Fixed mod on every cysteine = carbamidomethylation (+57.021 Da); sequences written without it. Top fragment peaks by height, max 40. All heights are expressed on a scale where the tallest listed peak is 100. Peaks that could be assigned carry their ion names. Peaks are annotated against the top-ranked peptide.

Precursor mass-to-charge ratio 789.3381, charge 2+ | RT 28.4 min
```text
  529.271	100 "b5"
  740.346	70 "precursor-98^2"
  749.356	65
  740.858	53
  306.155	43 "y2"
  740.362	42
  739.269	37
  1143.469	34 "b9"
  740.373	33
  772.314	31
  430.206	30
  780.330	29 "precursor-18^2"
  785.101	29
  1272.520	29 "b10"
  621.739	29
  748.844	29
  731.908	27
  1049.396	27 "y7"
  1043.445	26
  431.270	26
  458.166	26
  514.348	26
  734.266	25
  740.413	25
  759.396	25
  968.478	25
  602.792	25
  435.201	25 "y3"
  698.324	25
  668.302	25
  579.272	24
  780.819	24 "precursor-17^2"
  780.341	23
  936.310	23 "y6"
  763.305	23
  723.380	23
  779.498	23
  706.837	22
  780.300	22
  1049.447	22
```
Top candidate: SRLGDLY(ph)EEEMR (0.90)
Modified residues: phosphorylation on Y7 | Theoretical neutral mass: 1576.6593 Da | Mass error: +1.5 ppm | Bonds covered: 4 of 11 | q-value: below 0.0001 | Source protein: Vimentin (VIM, P08670) | Location: 144-155

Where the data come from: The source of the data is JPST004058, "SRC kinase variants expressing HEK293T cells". Organism of origin: Homo sapiens. Sample conditions: strain: HEK293T; material: cell lysate; extract: TiO2 phosphopeptide enrichment. Digestion: trypsin.